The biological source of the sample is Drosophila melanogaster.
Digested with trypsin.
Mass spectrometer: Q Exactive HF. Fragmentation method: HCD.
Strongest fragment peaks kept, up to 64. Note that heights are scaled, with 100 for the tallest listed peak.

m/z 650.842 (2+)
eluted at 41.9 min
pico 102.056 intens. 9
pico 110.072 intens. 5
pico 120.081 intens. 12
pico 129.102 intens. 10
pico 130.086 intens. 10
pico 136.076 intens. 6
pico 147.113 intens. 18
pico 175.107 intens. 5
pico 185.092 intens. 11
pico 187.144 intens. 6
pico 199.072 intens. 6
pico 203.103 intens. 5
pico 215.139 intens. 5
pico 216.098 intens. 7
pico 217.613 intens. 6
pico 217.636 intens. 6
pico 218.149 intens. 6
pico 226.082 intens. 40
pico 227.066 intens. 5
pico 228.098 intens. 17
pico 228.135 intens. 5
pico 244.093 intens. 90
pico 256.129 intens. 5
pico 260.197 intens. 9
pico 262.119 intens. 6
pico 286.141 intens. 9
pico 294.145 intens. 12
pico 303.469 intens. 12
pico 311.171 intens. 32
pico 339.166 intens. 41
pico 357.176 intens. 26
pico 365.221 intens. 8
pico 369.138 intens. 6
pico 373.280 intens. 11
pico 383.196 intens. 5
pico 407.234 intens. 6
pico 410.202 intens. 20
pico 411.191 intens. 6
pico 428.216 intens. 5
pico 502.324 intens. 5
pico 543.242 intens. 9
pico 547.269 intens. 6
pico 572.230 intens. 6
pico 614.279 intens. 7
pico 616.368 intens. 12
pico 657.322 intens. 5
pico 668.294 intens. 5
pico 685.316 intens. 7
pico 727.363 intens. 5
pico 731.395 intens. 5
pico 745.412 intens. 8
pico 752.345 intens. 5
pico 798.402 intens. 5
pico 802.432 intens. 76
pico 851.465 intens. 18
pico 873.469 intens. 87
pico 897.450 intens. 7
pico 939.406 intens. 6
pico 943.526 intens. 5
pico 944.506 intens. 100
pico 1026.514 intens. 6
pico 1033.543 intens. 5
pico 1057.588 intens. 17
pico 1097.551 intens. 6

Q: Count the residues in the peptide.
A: It has 12 residues.

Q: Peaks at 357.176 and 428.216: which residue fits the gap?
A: The separation is 71.040, consistent with alanine (A) at residue mass 71.037.

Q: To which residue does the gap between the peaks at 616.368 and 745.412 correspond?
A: Gap of 129.044 observed, consistent with residue mass 129.043 for glutamine (Q) with deamidation.

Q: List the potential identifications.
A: ENIAAGQ(+0.98)NELLK, probable, 95%

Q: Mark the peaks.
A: 147.113 -> y1; 260.197 -> y2; 373.280 -> y3; 502.324 -> y4; 616.368 -> y5; 745.412 -> y6; 802.432 -> y7; 873.469 -> y8; 944.506 -> y9; 1057.588 -> y10; 244.093 -> b2; 357.176 -> b3; 428.216 -> b4; 685.316 -> b7; 129.102 -> y1-H2O; 130.086 -> y1-NH3; 226.082 -> b2-H2O; 227.066 -> b2-NH3; 339.166 -> b3-H2O; 410.202 -> b4-H2O; 411.191 -> b4-NH3; 668.294 -> b7-NH3; 102.056 -> a1; 216.098 -> a2; 657.322 -> a7; 228.135 -> int. NI

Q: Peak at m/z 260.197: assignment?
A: The ion at m/z 260.197 is y2, corresponding to the last 2 residues (LK), charge 1+.

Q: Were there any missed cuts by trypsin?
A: No missed cleavages.